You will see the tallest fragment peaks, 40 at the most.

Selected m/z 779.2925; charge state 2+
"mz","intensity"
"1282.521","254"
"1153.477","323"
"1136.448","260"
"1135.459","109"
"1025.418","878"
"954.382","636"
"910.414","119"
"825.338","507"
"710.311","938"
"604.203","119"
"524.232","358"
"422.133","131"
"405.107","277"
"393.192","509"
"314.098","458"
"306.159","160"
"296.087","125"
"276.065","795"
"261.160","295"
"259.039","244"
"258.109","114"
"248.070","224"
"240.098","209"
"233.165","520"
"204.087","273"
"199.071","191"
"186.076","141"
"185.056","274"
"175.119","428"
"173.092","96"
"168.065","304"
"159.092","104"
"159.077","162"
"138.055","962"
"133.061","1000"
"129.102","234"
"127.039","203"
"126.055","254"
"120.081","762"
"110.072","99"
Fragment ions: immonium W = 159.092, y1 = 175.119, int(EQ-18) = 240.098, a2 = 248.070, int(EQ) = 258.109, b2 = 276.065, y2 = 306.159, y3 = 393.192, b3 = 405.107, y4 = 524.232, b5 = 604.203, y5 = 710.311, y6 = 825.338, y7 = 954.382, y8 = 1025.418, y9-18 = 1135.459, y9-17 = 1136.448, y9 = 1153.477, y10 = 1282.521
Candidate peptides: {"DC(cam)EQAEDWMSMR": "99%"}
Calculated monoisotopic mass: 1556.5694 Da
Precursor mass error: +0.7 ppm
Intensity explained: 51%
Bonds covered: 10 of 11
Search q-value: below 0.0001
Protein's organism: Echinococcus multilocularis
Precursor neutral mass: 1556.570 Da
Stretches of unproven order: D1-C2

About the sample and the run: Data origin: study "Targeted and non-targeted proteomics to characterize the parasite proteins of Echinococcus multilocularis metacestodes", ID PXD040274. Taxon: Echinococcus multilocularis. Experimental condition: material: metacestode vesicle tissue; method: nanoLC C18, Q Exactive, data-dependent label-free. Peptides were generated by digestion with trypsin. Ion dissociation was performed by HCD.